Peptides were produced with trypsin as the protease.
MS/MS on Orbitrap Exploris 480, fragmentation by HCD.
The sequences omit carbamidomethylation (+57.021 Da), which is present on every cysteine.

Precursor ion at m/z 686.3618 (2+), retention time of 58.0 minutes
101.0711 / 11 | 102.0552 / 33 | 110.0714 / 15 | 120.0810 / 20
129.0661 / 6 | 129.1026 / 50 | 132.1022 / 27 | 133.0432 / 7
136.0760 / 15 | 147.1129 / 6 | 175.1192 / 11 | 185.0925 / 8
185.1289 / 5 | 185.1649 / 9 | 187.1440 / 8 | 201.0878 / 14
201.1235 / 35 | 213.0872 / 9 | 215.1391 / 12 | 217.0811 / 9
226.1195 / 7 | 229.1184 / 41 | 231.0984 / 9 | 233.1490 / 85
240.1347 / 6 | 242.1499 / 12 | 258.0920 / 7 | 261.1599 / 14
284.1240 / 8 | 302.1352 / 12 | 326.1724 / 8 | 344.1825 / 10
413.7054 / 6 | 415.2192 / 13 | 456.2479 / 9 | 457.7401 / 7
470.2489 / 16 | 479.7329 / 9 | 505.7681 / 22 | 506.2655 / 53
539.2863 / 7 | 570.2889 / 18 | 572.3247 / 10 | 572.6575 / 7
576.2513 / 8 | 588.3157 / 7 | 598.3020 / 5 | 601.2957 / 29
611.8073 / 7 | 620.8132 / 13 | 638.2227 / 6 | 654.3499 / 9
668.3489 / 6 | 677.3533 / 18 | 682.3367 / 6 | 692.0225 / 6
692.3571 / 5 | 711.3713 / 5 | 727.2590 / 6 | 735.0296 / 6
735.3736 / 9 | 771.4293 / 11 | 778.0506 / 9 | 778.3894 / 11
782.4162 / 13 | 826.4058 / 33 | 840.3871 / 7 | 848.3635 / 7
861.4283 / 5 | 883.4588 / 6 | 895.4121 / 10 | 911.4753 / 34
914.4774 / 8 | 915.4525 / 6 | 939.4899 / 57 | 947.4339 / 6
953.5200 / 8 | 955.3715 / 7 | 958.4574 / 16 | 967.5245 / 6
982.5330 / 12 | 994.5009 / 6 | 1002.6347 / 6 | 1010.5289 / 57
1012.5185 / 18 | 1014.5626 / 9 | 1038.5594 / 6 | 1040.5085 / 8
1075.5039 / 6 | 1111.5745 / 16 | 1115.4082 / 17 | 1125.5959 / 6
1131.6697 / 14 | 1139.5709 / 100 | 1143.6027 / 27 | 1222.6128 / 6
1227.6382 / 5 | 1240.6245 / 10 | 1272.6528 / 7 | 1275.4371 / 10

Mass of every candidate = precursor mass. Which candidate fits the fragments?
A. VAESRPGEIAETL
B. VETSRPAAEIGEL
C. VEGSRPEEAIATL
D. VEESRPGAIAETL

Select D (VEESRPGAIAETL).

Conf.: 99%
Peak identities: y1 (132.1022), y2 (233.1490), y8 (771.4293), y10 (1014.5626), y11 (1143.6027), y12 (1272.6528), b2 (229.1184), b5 (601.2957), b8 (826.4058), b8^2 (413.7054), b9 (939.4899), b9^2 (470.2489), b10 (1010.5289), b10^2 (505.7681), b11 (1139.5709), b11^2 (570.2889), b12 (1240.6245), b12^2 (620.8132), y2-18 (215.1391), y3-18 (344.1825), y4-18 (415.2192), y11-18 (1125.5959), b12-18 (1222.6128), b12-18^2 (611.8073), a2 (201.1235), a10 (982.5330), a11 (1111.5745), parent-18^2 (677.3533), int. GA-28 (101.0711), int. GA (129.0661), int. AI (185.1289), int. AE (201.0878), int. ET-18 (213.0872), int. ES (217.0811), int. PGA (226.1195), int. ET (231.0984), int. GAI (242.1499), int. AET-18 (284.1240), int. AET (302.1352), int. PGAIAE (539.2863), immonium E (102.0552)